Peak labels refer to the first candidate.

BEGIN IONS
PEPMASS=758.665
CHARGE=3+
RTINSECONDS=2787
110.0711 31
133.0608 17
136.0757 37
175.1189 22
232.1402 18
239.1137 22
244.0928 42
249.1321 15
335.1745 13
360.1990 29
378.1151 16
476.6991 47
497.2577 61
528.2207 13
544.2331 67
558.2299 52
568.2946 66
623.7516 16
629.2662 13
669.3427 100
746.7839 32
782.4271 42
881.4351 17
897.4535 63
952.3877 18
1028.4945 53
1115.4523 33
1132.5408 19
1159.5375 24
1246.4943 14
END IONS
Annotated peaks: 669.34 [y6]; 568.29 [y5]; 897.45 [y8]; 497.26 [y4]; 1028.49 [y9]; 558.23 [b9²⁺]; 476.70 [b8²⁺]; 244.09 [b2]; 782.43 [y7]; 136.08 [Y immonium]; 1115.45 [b9]; 746.78 [b12²⁺]; 110.07 [H immonium]; 360.20 [y3]; 1159.54 [y10]; 175.12 [y1]; 239.11 [int. HT]; 952.39 [b8]; 232.14 [y2]; 623.75 [b10²⁺]; 378.12 [int. MMD]; 249.13 [y4²⁺]; 1246.49 [b10]; 335.17 [y6²⁺]; 528.22 [b4]; 629.27 [b5]
Plausible peptides: {"DQFHTHEGYMMDLTAHQGR": 0.99}
PTMs: none
Monoisotopic mass: 2272.9742 Da
Backbone bonds with an ion: 14 of 18
Protein match: Dystrophin (DMD, P11532)
Organism: Homo sapiens
Precursor neutral mass: 2272.973 Da

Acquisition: The biological material was derived from Homo sapiens. Sample details: clinical group: histologically normal; time: adult; material: urinary bladder; extract: basic reversed-phase peptide fractionation; method: basic reversed-phase fractionation, LTQ Orbitrap Elite; fraction: 08. The digest was prepared with trypsin. Fragmentation | HCD.